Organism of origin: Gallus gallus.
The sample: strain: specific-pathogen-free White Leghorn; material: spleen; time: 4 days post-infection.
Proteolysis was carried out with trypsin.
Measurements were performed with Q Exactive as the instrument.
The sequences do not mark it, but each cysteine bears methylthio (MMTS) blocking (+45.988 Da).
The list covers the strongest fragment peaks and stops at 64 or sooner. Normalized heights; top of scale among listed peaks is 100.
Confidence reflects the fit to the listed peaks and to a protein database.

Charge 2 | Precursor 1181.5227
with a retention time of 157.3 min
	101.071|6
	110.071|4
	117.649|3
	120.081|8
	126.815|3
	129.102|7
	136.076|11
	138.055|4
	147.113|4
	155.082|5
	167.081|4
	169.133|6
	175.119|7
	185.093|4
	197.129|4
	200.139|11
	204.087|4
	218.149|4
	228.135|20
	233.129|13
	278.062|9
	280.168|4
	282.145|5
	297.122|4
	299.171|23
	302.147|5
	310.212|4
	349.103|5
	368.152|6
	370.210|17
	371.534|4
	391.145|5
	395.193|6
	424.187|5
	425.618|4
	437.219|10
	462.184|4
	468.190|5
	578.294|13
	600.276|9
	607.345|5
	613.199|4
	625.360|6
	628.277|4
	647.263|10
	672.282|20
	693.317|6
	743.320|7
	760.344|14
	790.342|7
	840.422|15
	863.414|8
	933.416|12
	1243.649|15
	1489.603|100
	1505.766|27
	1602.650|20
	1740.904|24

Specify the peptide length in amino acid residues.
A total of 21 residues.

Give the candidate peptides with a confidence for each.
* NLAACQLLPEDQSNFGFCTAK (99%)

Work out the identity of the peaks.
1489.60 [y13]; 299.17 [b3]; 672.28 [y6]; 228.14 [b2]; 370.21 [b4]; 760.34 [b7]; 200.14 [a2]; 647.26 [b6]; 278.06 [internal-CQ]; 120.08 [F immonium]; 129.10 [y1-H2O]; 743.32 [b7-NH3]; 101.07 [Q immonium]; 391.15 [internal-CQL]; 468.19 [y4]; 282.15 [b3-NH3]; 462.18 [internal-ACQL]; 147.11 [y1]; 218.15 [y2]

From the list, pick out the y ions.
y1, y2, y4, y6 and y13.